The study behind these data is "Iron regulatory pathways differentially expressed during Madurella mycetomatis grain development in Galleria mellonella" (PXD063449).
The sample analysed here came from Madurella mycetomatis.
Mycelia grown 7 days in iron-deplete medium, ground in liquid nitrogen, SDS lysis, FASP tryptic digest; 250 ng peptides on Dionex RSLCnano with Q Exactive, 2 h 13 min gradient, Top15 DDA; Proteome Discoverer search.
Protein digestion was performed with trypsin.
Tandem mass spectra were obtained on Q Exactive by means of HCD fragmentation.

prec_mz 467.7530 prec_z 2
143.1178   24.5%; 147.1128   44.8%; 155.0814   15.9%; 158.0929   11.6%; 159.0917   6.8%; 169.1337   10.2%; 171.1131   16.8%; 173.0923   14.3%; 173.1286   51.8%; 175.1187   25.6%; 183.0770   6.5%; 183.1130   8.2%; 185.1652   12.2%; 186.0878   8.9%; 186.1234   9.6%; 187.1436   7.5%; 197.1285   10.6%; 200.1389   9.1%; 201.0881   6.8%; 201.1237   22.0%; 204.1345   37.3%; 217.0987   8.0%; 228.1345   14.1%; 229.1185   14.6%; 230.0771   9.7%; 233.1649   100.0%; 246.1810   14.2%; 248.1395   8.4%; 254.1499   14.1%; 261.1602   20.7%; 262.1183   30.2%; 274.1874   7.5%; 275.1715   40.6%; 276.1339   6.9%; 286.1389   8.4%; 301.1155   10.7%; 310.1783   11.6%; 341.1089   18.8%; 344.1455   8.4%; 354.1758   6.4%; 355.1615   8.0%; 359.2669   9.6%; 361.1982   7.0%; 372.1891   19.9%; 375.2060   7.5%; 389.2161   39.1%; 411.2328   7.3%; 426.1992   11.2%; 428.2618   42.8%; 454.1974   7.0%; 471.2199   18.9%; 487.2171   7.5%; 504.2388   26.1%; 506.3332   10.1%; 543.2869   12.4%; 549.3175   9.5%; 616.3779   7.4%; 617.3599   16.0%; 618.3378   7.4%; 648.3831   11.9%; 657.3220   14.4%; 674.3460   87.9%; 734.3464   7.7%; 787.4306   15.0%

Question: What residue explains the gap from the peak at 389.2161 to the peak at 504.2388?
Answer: The gap amounts to 115.0227; the matching residue is aspartate (D) at residue mass 115.0269.

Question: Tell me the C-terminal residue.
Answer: Lysine, written K.

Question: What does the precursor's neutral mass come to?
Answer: The neutral mass is 933.491 Da, from (m/z − 1.00728) × 2.

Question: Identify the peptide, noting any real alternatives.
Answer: FLGLDNAGK, probability 0.99

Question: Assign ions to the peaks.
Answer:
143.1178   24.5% internal LG-28; 147.1128   44.8% y1; 155.0814   15.9% ?; 158.0929   11.6% internal NA-28; 159.0917   6.8% ?; 169.1337   10.2% ?; 171.1131   16.8% internal LG; 173.0923   14.3% ?; 173.1286   51.8% ?; 175.1187   25.6% ?; 183.0770   6.5% ?; 183.1130   8.2% ?; 185.1652   12.2% ?; 186.0878   8.9% internal NA; 186.1234   9.6% y2-18; 187.1436   7.5% ?; 197.1285   10.6% ?; 200.1389   9.1% ?; 201.0881   6.8% ?; 201.1237   22.0% internal LD-28; 204.1345   37.3% y2; 217.0987   8.0% ?; 228.1345   14.1% ?; 229.1185   14.6% internal LD; 230.0771   9.7% internal DN; 233.1649   100.0% a2; 246.1810   14.2% ?; 248.1395   8.4% ?; 254.1499   14.1% ?; 261.1602   20.7% b2; 262.1183   30.2% ?; 274.1874   7.5% ?; 275.1715   40.6% y3; 276.1339   6.9% ?; 286.1389   8.4% internal GLD; 301.1155   10.7% internal DNA; 310.1783   11.6% ?; 341.1089   18.8% ?; 344.1455   8.4% ?; 354.1758   6.4% ?; 355.1615   8.0% ?; 359.2669   9.6% ?; 361.1982   7.0% ?; 372.1891   19.9% y4-17; 375.2060   7.5% ?; 389.2161   39.1% y4; 411.2328   7.3% ?; 426.1992   11.2% ?; 428.2618   42.8% ?; 454.1974   7.0% ?; 471.2199   18.9% ?; 487.2171   7.5% y5-17; 504.2388   26.1% y5; 506.3332   10.1% ?; 543.2869   12.4% ?; 549.3175   9.5% ?; 616.3779   7.4% ?; 617.3599   16.0% ?; 618.3378   7.4% ?; 648.3831   11.9% ?; 657.3220   14.4% y7-17; 674.3460   87.9% y7; 734.3464   7.7% ?; 787.4306   15.0% y8

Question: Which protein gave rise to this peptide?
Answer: Small COPII coat GTPase SAR1 (MMYC01_207069, A0A175VZ06), residues 27 to 35.

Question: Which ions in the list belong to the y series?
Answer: y1, y2, y3, y4, y5, y7 and y8.